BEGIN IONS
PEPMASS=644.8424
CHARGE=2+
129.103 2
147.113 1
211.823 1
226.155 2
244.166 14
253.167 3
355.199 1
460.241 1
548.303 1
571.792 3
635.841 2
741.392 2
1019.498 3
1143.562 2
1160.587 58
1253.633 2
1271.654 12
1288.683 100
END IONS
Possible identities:
1. IRENVENMRK, good, 90%
Monoisotopic mass: 1287.6718 Da
Error: -1.2 ppm
Explained intensity: 56%
Cleavages seen: 3 of 9
Protein: Chorismate synthase (aroC, P31104)
Species: Bacillus subtilis
Neutral mass: 1287.670 Da
Peak identities: {"precursor": 1288.683, "b2-NH3": 253.167, "b9^2": 571.792, "y8": 1019.498, "y1-H2O": 129.103, "precursor-H2O^2": 635.841, "b6": 741.392, "y1": 147.113, "y4": 548.303}

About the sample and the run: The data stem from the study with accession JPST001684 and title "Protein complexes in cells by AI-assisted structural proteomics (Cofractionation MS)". This sample is of Bacillus subtilis subsp. subtilis str. 168 origin. The sample: strain: 168. The proteins underwent trypsin digestion. Data acquired on Q Exactive.